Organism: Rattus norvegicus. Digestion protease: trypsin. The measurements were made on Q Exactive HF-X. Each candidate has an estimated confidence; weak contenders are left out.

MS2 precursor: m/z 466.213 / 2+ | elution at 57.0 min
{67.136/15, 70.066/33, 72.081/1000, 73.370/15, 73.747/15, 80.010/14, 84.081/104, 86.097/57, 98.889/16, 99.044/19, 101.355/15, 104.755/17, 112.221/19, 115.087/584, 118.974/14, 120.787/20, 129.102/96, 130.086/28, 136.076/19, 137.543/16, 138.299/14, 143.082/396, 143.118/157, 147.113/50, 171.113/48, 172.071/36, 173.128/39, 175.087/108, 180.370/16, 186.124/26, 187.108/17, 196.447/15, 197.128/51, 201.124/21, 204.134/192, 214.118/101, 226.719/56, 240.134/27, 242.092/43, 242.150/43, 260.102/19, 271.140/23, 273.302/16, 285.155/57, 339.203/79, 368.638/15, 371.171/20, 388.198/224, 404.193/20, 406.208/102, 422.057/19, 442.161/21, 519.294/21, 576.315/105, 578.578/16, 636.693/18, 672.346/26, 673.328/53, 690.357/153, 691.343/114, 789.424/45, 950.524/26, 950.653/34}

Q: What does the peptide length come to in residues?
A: 8 residues.

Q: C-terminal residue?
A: K, lysine.

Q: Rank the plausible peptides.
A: [-17.0265]-QEDGIC[+57.0215]VK 0.99

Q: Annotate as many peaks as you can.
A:
* 72.08 = imm(V)
* 84.08 = imm(K-NH3)
* 86.10 = imm(L/I)
* 129.10 = y1-H2O
* 130.09 = y1-NH3
* 147.11 = y1
* 388.20 = y3-H2O
* 406.21 = y3
* 519.29 = y4
* 576.32 = y5
* 673.33 = y6-H2O
* 691.34 = y6

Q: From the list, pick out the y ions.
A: y1, y3, y4, y5 and y6.